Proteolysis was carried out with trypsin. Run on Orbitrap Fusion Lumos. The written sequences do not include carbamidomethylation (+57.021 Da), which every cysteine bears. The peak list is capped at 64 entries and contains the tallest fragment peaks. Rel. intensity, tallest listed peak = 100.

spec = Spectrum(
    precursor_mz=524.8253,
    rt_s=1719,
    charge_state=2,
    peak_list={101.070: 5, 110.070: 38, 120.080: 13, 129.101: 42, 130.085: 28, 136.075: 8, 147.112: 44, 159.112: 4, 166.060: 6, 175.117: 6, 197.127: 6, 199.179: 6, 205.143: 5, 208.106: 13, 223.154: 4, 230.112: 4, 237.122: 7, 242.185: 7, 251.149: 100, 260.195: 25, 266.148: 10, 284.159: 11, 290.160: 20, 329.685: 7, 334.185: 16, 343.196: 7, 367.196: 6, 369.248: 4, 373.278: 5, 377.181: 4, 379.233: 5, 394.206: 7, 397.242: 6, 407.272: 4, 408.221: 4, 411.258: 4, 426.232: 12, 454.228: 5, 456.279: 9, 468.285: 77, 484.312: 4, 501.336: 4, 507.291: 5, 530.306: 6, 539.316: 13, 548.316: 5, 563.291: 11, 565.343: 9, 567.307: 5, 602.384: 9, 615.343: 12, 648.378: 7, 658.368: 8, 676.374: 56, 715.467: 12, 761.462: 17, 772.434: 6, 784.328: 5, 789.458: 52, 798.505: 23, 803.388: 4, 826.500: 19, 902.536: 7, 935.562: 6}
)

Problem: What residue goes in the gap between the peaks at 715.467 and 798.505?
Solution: Gap of 83.038 observed, consistent with residue mass 83.037 for threonine (T) with dehydration.

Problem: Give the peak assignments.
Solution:
imm. Q	101.070
imm. H	110.070
y1-H2O	129.101
y1-NH3	130.085
y1	147.112
T[Dehydrated]L internal	197.127
a2	223.154
TQ internal	230.112
y2-H2O	242.185
b2	251.149
y2	260.195
b6-H2O^2+	329.685
b3	334.185
LTQ internal	343.196
y3	373.278
T[Dehydrated]LTQ internal	426.232
LTQL internal	456.279
y8^2+	468.285
y4-NH3	484.312
y4	501.336
b5-H2O	530.306
b5	548.316
y5	602.384
a6	648.378
b6-H2O	658.368
b6	676.374
y6	715.467
a7	761.462
b7-NH3	772.434
b7	789.458
y7	798.505
b8	902.536
y8	935.562

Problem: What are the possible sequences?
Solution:
#1 IHT[Dehydrated]LTQLLK (highly likely)